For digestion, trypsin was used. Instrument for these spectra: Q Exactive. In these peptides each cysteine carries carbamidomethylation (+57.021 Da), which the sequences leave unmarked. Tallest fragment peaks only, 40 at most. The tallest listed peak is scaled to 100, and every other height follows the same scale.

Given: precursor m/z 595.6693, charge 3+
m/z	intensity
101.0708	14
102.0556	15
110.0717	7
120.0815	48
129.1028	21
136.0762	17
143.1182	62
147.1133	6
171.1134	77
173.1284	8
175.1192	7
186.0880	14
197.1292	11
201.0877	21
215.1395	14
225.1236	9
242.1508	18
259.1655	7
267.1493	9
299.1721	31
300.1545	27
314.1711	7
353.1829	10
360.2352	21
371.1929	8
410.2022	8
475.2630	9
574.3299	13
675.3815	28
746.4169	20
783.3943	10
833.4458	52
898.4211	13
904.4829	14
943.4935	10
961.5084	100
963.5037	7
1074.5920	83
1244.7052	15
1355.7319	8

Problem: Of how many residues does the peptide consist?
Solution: 18 amino acid residues.

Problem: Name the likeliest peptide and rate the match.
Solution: VAELQGILGASATVDRGK, 99%

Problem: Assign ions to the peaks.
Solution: immonium Q = 101.0708, immonium E = 102.0556, y1-H2O = 129.1028, a2 = 143.1182, y1 = 147.1133, b2 = 171.1134, int(QG) = 186.0880, int(AE) = 201.0877, int(LQ) = 242.1508, int(LQG) = 299.1721, b3 = 300.1545, int(AEL) = 314.1711, int(ELQ-H2O) = 353.1829, y3 = 360.2352, int(ELQ) = 371.1929, y4 = 475.2630, y5 = 574.3299, y6 = 675.3815, y7 = 746.4169, y8 = 833.4458, y9 = 904.4829, y10-H2O = 943.4935, y10 = 961.5084, y11 = 1074.5920, y13 = 1244.7052, y14-NH3 = 1355.7319

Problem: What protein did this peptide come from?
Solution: D-ribose ABC transporter substrate-binding protein (FUT82_10675, A0AAE6M819, Treponema phagedenis), residues 154 to 171 (not unique: other genes encoding it, 1).

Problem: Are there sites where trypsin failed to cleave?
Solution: Count: 1. Location: after R16.